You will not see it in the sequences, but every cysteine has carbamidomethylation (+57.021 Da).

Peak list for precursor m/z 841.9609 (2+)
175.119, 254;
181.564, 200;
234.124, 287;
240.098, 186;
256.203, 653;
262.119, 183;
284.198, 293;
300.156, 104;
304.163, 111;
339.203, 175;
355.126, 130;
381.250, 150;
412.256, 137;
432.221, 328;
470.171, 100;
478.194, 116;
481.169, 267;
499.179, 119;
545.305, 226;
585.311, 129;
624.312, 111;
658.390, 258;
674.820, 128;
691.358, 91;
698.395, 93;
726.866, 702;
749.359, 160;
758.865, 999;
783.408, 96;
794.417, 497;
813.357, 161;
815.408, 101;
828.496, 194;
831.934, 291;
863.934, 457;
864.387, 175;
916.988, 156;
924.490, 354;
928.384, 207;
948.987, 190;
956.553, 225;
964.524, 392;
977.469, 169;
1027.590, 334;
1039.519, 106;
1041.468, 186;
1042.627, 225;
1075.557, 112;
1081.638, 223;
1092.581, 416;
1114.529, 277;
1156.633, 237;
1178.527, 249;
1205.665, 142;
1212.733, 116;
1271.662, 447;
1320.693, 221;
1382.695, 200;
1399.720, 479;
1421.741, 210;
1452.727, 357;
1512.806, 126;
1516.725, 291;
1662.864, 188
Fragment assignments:
175.119	y1
256.203	a2
284.198	b2
304.163	y2
412.256	b3
432.221	y3
545.305	y4
658.390	y5
691.358	y11-18^2
828.496	y6
956.553	y7
1027.590	y8
1156.633	y9
1271.662	y10
1382.695	y11-17
1399.720	y11
1512.806	y12
First choice: K[Acetyl]LQDEAQK[Acetyl]LIQER, 0.90
Mods: acetylation on K1 and acetylation on K8 | Chemical formula: C72H123N21O25 | Precursor mass error: +4.4 ppm | Explained intensity: 30% | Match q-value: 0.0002 | Source protein: RNA polymerase-associated protein CTR9 (CTR9, P89105) | Protein positions: 948-960 | Protein's organism: Saccharomyces cerevisiae | Stretches of unproven order: none

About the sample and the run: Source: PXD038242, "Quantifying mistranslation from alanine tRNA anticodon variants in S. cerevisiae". Organism: Saccharomyces cerevisiae. Experimental condition: material: cells; medium: medium lacking leucine and uracil. Enzyme: trypsin. Measured on Orbitrap Eclipse (HCD).